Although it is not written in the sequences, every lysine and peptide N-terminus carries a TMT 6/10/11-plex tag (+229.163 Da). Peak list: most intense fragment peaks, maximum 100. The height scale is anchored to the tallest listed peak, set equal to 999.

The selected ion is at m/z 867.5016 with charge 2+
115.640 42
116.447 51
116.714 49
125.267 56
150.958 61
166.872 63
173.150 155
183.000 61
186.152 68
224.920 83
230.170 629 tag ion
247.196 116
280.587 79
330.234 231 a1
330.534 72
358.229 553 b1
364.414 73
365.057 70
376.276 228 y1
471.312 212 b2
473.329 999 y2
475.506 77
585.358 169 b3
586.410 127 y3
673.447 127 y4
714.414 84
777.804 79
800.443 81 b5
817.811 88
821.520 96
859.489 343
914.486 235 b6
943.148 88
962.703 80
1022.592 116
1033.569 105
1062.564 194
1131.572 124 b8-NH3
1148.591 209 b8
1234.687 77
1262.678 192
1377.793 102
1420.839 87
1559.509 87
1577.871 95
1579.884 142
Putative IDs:
1) QLNQSNFSLPK (confidence 0.99)
Modified residues: only the fixed ones
Theoretical neutral mass: 1732.9878 Da
Precursor error: +0.5 ppm
Intensity explained: 55%
Bond coverage: 9 of 10
Residues whose order the peaks leave open: Q4-S5

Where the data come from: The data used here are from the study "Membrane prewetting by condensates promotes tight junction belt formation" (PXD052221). Species: Canis lupus familiaris. The sample: strain: MDCK-II. Proteolysis: trypsin. The peptides were measured on Orbitrap Fusion Lumos.